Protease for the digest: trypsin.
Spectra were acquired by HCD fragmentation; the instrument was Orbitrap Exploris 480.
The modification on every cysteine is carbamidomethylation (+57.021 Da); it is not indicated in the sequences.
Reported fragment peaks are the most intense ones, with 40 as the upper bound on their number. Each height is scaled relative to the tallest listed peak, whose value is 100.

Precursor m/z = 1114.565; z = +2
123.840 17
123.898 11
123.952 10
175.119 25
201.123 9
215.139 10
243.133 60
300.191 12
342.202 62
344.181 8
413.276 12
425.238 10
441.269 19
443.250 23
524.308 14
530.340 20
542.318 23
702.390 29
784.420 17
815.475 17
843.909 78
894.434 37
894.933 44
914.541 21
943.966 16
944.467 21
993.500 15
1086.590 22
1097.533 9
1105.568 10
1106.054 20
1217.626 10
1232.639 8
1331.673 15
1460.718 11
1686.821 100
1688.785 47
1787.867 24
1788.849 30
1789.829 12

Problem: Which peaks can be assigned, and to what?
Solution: y1 175.12; y4 530.34; y6 702.39; y7 815.48; y8 914.54; y10 1086.59; y11 1217.63; y12 1331.67; y13 1460.72; y15 1686.82; y15++ 843.91; y16 1787.87; y16++ 894.43; y17++ 943.97; y18++ 993.50; b2 243.13; b3 342.20; b4 441.27; b5 542.32; b5-H2O 524.31; a2 215.14; a4 413.28; precursor-H2O++ 1105.57; precursor-NH3++ 1106.05; internal VT 201.12; internal VVT 300.19; y16++ 13C 894.93; y17++ 13C 944.47

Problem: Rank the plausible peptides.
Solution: LEVVTPEENMGDVIGDLNKR - 0.99

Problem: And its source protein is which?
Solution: Elongation factor G (fusA, Q8A474, Bacteroides thetaiotaomicron), residues 614 to 633 (not unique: other genes encoding it, 3).

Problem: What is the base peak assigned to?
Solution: The ion observed at m/z 1686.821 is y15. It represents the last 15 residues (PEENMGDVIGDLNKR), charge 1+.

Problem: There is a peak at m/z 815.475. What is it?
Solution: The peak at m/z 815.475 is y7: the last 7 residues (IGDLNKR), charge 1+.